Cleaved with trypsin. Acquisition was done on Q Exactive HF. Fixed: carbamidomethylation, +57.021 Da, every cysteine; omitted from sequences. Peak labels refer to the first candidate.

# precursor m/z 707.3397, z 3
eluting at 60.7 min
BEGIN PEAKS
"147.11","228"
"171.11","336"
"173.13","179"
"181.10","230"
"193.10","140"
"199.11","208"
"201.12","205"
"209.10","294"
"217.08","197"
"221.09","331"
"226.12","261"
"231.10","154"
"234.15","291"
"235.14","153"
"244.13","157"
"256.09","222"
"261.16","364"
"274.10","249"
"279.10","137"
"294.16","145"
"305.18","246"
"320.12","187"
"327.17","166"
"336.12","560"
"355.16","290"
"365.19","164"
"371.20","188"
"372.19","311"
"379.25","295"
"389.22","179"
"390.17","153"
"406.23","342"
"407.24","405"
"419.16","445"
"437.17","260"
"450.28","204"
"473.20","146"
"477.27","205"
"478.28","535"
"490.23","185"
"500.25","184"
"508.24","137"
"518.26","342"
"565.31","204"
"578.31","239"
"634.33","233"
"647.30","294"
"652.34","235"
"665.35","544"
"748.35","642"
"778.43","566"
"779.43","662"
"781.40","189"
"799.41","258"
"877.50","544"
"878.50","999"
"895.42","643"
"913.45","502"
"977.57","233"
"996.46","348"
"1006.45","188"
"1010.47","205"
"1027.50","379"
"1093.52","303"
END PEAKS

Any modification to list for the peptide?
Negative.

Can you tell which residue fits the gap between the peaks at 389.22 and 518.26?
Observed 129.04, residue mass 129.04, matched to glutamate (E).

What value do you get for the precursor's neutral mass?
Neutral mass = 3 × (m/z − 1.00728) = 2118.997 Da.

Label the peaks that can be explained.
y(1) (147.11), b(2) (171.11), int(PT-H2O) (181.10), int(PT) (199.11), int(HA) (209.10), int(TE) (231.10), y(2)-NH3 (244.13), y(2) (261.16), int(GVH) (294.16), int(GVHA) (365.19), y(3)-H2O (371.20), y(3)-NH3 (372.19), a(4) (379.25), y(3) (389.22), b(4) (407.24), a(5) (450.28), b(5) (478.28), y(4)-H2O (500.25), y(4) (518.26), b(6) (565.31), b(7)-H2O (634.33), y(5) (647.30), b(7) (652.34), y(6) (748.35), b(8)-H2O (781.40), b(8) (799.41), y(7) (895.42), b(9) (913.45), y(8) (996.46), b(10)-NH3 (1010.47), b(10) (1027.50), y(9) (1093.52)

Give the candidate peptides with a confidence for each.
IGVHASSFNNPTFTEEQNK
How sure: very high
Lower-ranked matches: none
Probably co-isolated: YGDTVVLSTATASK (2+, m/z 706.87): b(2) (221.09), y(2) (234.15), y(3) (305.18), b(3) (336.12), y(4) (406.23), b(4) (437.17), y(5) (477.27), y(6) (578.31), y(7) (665.35), y(8) (778.43), y(9) (877.50)